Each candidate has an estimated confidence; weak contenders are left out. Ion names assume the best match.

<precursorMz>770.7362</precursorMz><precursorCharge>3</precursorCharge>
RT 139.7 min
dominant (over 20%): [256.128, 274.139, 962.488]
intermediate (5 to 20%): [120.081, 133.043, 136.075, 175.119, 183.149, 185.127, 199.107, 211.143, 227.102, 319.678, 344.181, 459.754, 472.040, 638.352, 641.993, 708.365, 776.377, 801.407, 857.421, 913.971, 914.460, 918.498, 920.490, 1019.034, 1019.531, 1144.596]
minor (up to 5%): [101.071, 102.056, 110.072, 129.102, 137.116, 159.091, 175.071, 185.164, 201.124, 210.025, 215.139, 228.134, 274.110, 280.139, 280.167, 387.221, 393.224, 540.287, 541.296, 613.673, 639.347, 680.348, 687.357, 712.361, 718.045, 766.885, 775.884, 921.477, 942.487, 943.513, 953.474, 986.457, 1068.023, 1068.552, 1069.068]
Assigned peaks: 101.071 Q immonium; 102.056 E immonium; 120.081 F immonium; 136.075 Y immonium; 175.071 b2; 175.119 y1; 183.149 int. LP-CO; 211.143 int. LP; 228.134 int. QV; 256.128 b3-H2O; 274.139 b3; 387.221 b4; 393.224 y6-NH3++; 766.885 y12-H2O++; 775.884 y12++; 857.421 y13++; 913.971 y14++; 953.474 y15-H2O++; 962.488 y15++; 1019.034 y16++; 1019.531 y16++ iso1; 1068.552 b18++
Interpretation: SSVLPLYENTFQELQVMRR
Chance of being right: 0.90
Competing matches: -
PTMs: none
Precursor error: +1.3 ppm
Cleavages seen: 7 of 18
From protein: Protein ITPRID2 (ITPRID2, P28290)
Protein positions: 948-966
Residues the ladder does not order: E8-R18

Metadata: The sample analysed here came from Homo sapiens. A method paper presenting a Bayesian model for differential expression in labelling-based quantitative proteomics, which analyses peptide-level ratios. These runs belong to a benchmark in which the UPS1 standard protein mixture was spiked in at different amounts, so the differential expression states are known. The sample: material: UPS1 protein standard spike-in; dose: 100 fmol UPS1; method: Q Exactive shotgun LC-MS/MS. Enzymatic digestion was performed using trypsin. Frag. method: HCD.